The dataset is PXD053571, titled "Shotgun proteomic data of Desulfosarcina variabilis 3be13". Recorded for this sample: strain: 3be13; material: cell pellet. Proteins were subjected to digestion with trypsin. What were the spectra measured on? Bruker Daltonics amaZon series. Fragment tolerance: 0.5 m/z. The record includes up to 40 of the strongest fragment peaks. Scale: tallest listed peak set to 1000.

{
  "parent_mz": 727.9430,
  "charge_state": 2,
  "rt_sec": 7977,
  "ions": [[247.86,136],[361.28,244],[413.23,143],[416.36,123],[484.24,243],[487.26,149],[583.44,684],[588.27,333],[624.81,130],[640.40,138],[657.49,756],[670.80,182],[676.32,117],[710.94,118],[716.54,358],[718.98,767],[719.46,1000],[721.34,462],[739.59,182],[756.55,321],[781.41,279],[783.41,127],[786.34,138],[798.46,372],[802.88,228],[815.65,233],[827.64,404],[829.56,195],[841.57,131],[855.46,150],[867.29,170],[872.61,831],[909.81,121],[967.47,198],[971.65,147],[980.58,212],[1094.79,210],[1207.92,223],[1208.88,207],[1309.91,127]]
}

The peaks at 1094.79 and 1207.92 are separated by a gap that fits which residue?
Observed difference: 113.13. Matching residue: leucine or isoleucine (L/I). Residue mass: 113.08.

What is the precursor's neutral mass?
1453.871 Da, where the mass equals 2 times (m/z − 1.00728).

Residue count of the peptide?
Number of residues: 14.

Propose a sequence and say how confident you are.
1. AVLEAVGVQNILTK (confidence 0.99)

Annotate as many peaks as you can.
y3 (361.28), b4 (413.23), b5 (484.24), b6 (583.44), y5 (588.27), b7 (640.40), y6 (716.54), parent-H2O²⁺ (718.98), b8 (739.59), y7 (815.65), y8 (872.61), y9 (971.65), b11 (1094.79), b12 (1207.92), b12 iso1 (1208.88)